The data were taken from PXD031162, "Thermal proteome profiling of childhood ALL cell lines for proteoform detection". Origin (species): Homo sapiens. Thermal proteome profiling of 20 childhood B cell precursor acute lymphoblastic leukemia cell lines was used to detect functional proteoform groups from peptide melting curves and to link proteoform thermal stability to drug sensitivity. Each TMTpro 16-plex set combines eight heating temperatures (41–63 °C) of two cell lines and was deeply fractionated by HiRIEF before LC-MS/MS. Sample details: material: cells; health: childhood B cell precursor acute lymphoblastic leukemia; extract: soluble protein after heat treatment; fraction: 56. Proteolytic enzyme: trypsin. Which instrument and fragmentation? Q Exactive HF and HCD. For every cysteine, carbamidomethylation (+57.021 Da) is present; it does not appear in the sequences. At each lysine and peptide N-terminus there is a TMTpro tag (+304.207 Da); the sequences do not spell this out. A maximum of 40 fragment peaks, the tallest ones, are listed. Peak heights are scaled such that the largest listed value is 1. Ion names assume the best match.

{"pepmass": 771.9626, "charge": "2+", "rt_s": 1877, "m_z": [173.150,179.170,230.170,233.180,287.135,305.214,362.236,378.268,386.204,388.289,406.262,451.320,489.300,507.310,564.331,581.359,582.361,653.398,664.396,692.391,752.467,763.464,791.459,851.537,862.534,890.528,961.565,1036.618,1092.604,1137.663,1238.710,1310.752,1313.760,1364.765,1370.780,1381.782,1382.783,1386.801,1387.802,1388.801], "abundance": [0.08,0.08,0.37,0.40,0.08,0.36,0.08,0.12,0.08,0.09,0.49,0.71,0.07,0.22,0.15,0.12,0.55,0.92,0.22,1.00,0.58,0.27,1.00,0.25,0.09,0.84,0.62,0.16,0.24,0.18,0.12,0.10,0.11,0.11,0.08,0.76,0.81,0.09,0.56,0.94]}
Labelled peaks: y1 +K at 451.32, y2 +M at 582.36, y3 +A at 653.40, y4 +V at 752.47, y5 +V at 851.54, y7 +GQ at 1036.62, y8 +T at 1137.66, b1 +T at 406.26, b2 +T at 507.31, b3 +G at 564.33, b4 +Q at 692.39, b5 +V at 791.46, b6 +V at 890.53, b7 +A at 961.57, b8 +M at 1092.60, b2-H2O at 489.30, a1 at 378.27, a4 at 664.40, a5 at 763.46, a6 at 862.53, internal TGQ at 287.14, internal TGQV at 386.20, whole tag at 305.21
Possible peptides:
1. TTGQVVAMK, high, 99%
Mods: only the fixed ones; Elemental formula: C55[13C]14H121N13[15N]4O19S; Monoisotopic mass: 1541.9096 Da; Precursor mass error: +0.6 ppm